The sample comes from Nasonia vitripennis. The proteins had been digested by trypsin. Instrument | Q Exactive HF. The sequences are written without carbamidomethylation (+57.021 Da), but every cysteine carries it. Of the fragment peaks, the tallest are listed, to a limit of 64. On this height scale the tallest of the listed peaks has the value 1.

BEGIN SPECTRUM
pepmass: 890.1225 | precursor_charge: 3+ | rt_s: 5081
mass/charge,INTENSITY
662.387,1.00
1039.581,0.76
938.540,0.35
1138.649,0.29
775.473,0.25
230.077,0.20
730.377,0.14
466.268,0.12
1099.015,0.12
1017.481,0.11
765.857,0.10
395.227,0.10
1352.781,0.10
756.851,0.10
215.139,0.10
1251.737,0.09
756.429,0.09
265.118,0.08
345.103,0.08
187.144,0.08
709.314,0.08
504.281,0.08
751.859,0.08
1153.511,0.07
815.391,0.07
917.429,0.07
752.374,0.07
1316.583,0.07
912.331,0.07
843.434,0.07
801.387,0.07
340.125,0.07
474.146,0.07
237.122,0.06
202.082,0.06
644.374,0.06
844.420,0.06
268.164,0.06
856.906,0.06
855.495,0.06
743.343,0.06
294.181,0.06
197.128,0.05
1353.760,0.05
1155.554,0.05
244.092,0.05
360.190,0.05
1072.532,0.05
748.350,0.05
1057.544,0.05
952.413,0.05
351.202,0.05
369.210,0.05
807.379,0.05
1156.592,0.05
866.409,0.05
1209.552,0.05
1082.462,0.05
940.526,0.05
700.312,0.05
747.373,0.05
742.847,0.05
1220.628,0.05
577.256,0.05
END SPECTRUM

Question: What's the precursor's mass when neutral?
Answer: Neutral mass = 3 × (m/z − 1.00728) = 2667.346 Da.

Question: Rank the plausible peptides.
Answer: NDDEDSVHKLYTLVTYIPVATFK (very high)

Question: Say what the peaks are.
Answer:
187.144 int. TL-CO
197.128 int. PV
202.082 a2
215.139 int. TL
230.077 b2
237.122 int. YT-CO
265.118 int. YT
268.164 int. PVA
294.181 y2
345.103 b3
369.210 int. PVAT
395.227 y3
466.268 y4
474.146 b4
577.256 b10++
644.374 y6-H2O
662.387 y6
700.312 b12-H2O++
709.314 b12++
756.851 b13-H2O++
765.857 b13++
775.473 y7
815.391 b14++
856.906 b15-H2O++
912.331 b8
938.540 y8
1039.581 y9
1138.649 y10
1153.511 b10
1251.737 y11
1316.583 b11
1352.781 y12

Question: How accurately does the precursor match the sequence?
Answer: From the calculated m/z, 890.1217, an error of +0.9 ppm follows.

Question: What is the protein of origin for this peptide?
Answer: Large ribosomal subunit protein eL31 (100117921, A0A7M7H4W1), residues 90 to 112.

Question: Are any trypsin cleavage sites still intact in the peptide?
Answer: 1 found, after K9.